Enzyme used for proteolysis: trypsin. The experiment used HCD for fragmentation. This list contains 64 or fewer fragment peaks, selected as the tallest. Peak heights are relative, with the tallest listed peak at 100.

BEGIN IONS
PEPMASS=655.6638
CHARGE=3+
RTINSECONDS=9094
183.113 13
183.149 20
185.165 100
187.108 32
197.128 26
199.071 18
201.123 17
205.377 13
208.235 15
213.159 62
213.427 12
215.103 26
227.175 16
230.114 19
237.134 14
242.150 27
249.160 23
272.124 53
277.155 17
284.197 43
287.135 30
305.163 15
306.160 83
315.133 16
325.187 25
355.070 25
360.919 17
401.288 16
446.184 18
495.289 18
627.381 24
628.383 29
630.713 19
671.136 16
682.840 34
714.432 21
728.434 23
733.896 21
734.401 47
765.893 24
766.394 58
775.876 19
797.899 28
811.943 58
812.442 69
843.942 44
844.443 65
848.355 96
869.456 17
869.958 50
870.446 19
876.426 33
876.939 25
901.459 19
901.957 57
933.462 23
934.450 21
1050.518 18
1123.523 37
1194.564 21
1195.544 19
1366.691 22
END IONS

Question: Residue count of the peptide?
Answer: Its length is 17 residues.

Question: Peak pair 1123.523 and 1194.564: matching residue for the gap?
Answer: With a residue mass of 71.037, alanine (A) matches the gap of 71.041.

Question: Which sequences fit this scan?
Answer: VIAMWGLAFKPNTDDMR
Posterior probability: 0.99

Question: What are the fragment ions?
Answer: 185.165 [a2] | 213.159 [b2] | 242.150 [int(GLA)] | 284.197 [b3] | 306.160 [y2] | 446.184 [int(AMWG)] | 682.840 [y12++] | 775.876 [y13++] | 848.355 [y7] | 933.462 [y16++] | 1123.523 [y9] | 1194.564 [y10]

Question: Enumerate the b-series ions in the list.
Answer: b2 and b3.

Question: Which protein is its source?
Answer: UDP-glucose 6-dehydrogenase (CT1177, Q8KD77), residues 318 to 334.

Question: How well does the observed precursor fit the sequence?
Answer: The expected m/z is 655.6622, making the error +2.4 ppm.